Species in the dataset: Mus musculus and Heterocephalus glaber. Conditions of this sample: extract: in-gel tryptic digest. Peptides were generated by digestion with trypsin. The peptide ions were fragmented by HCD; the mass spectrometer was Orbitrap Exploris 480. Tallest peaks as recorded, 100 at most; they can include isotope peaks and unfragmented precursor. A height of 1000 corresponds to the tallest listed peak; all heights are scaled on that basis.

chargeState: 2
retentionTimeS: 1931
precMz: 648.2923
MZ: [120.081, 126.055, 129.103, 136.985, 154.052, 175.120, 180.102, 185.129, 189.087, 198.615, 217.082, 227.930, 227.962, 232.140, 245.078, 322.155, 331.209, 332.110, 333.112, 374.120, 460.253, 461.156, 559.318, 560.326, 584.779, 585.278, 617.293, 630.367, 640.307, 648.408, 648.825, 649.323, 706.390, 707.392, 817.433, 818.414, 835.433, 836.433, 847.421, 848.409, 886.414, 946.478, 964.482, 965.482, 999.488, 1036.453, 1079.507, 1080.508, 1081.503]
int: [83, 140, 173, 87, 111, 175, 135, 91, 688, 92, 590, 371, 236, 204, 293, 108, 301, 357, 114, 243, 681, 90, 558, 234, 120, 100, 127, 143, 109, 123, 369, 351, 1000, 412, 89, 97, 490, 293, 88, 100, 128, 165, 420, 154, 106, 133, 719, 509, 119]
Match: SEDEEFVEVGR (near certain)
Modifications: none; Share of listed intensity explained: 70%; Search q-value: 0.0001; From protein: cAMP-dependent protein kinase type I-alpha regulatory subunit (Prkar1a, G5BLR9); Protein positions: 307-317; Taxon: Heterocephalus glaber; Measured neutral mass: 1294.570 Da
Fragment ions:
120.081 → imm(F)
175.120 → y(1)
189.087 → a(2)
217.082 → b(2)
232.140 → y(2)
245.078 → int ED
331.209 → y(3)
332.110 → b(3)
333.112 → b(3) 13C
374.120 → int EDE
460.253 → y(4)
461.156 → b(4)
559.318 → y(5)
706.390 → y(6)
707.392 → y(6) 13C
817.433 → y(7)-H2O
818.414 → y(7)-NH3
835.433 → y(7)
836.433 → y(7) 13C
946.478 → y(8)-H2O
964.482 → y(8)
965.482 → y(8) 13C
1079.507 → y(9)
1080.508 → y(9) 13C
1081.503 → y(9) 13C2